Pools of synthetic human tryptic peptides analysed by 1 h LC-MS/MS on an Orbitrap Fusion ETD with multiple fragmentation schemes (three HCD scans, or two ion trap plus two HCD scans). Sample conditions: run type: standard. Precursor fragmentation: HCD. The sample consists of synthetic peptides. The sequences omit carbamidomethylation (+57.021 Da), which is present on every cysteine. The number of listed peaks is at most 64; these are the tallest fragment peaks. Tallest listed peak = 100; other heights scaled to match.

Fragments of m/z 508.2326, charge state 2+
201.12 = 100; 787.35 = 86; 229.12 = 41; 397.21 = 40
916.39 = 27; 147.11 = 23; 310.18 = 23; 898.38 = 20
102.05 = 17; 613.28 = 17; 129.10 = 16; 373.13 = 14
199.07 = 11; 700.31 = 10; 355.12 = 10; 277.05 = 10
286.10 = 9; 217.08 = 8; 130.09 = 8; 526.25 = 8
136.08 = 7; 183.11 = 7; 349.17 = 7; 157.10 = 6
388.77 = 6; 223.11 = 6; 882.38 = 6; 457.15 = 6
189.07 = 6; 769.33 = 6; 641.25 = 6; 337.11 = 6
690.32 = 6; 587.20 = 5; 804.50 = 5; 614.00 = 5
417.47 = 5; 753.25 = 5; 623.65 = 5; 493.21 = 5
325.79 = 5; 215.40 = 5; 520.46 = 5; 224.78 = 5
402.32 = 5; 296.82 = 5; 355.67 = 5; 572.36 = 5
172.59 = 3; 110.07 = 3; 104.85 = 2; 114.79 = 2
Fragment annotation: 147.11 is y1 +K, 310.18 is y2 +Y, 397.21 is y3 +S, 526.25 is y4 +E, 613.28 is y5 +S, 700.31 is y6 +S, 787.35 is y7 +S, 916.39 is y8 +E, 229.12 is b2 +VE, 129.10 is y1-H2O, 130.09 is y1-NH3, 769.33 is y7-H2O, 898.38 is y8-H2O, 201.12 is a2, 199.07 is int(ES-H2O), 217.08 is int(ES), 102.05 is Imm-E, 136.08 is Imm-Y
Interpretation: VESSSESYK
ID confidence: 0.99
Other candidates: none close
Modifications: none
Molecular formula: C42H66N10O19
Intensity explained: 70%
Precursor neutral mass: 1014.451 Da
Order not shown by the fragments: none